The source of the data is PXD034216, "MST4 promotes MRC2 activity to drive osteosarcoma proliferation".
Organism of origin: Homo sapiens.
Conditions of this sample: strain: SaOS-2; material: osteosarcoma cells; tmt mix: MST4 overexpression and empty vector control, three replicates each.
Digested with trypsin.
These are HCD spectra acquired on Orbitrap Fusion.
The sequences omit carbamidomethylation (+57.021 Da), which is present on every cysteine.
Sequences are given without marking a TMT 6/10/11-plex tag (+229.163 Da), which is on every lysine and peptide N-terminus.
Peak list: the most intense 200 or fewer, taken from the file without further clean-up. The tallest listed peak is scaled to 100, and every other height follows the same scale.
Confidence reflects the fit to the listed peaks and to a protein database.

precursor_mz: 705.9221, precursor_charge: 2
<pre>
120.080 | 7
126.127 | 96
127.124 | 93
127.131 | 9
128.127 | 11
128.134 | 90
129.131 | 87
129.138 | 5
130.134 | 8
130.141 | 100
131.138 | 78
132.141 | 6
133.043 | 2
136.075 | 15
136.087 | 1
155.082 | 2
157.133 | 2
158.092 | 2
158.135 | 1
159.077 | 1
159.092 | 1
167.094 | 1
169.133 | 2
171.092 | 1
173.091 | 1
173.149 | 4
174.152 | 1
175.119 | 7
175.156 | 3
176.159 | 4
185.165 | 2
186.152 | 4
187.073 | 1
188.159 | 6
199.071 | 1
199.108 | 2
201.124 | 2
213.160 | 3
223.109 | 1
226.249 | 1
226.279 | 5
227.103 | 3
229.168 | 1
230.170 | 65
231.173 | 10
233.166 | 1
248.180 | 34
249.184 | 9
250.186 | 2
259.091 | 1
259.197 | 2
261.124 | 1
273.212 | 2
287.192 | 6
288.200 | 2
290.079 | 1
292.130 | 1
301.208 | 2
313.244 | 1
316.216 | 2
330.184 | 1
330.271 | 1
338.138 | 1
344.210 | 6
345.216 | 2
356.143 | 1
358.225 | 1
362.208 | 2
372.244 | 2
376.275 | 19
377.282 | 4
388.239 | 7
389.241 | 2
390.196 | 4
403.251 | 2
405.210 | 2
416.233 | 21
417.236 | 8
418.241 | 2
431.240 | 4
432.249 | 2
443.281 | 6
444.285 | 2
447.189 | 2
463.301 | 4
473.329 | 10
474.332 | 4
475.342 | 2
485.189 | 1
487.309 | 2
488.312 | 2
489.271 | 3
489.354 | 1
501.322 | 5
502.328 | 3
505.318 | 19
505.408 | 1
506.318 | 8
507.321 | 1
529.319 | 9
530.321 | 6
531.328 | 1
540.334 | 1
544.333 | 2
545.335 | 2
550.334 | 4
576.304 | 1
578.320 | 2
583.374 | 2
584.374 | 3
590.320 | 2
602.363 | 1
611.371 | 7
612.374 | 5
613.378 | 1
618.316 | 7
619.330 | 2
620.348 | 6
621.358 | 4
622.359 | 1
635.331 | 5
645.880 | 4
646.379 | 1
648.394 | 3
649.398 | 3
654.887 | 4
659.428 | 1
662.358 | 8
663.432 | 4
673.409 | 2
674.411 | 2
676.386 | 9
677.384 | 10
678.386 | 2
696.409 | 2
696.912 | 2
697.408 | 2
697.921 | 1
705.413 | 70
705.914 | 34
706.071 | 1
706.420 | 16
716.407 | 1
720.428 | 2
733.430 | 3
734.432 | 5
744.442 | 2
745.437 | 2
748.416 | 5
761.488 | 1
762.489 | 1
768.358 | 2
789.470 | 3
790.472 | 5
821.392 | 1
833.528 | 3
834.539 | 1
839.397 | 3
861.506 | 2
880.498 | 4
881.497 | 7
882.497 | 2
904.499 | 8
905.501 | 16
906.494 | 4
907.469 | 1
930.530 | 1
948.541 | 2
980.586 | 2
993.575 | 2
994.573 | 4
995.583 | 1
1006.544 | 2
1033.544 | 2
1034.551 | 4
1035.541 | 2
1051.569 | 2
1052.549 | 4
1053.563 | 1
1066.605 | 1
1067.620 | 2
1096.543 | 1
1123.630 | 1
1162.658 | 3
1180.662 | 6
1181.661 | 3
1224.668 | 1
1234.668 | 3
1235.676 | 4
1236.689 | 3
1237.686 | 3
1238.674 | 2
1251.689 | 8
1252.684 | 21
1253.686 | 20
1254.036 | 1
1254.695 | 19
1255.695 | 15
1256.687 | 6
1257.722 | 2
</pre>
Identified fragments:
  120.080 immonium F
  126.127 reporter ion
  127.124 reporter ion
  127.131 reporter ion
  128.127 reporter ion
  128.134 reporter ion
  129.131 reporter ion
  129.138 reporter ion
  130.134 reporter ion
  130.141 reporter ion
  131.138 reporter ion
  132.141 reporter ion isotope
  230.170 whole tag
  231.173 whole tag isotope
  316.216 a1
  344.210 b1
  345.216 b1 isotope
  376.275 y1
  403.251 a2
  431.240 b2
  463.301 y2
  550.334 y3
  578.320 b3
  618.316 b4-NH3
  635.331 b4
  663.432 y4
  697.408 precursor-NH3^2
  705.914 precursor^2
  706.420 precursor^2 isotope
  748.416 b5
  833.528 y6
  834.539 y6 isotope
  861.506 b6
  930.530 b7-H2O
  948.541 b7
  980.586 y7
  1035.541 b8
  1067.620 y8
Peptide call: NSFGILSSK [probable]
Mods: only the fixed ones
Theoretical neutral mass: 1409.8284 Da
Error: +0.9 ppm
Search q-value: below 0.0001
Taxon: Homo sapiens
Precursor neutral mass: 1409.830 Da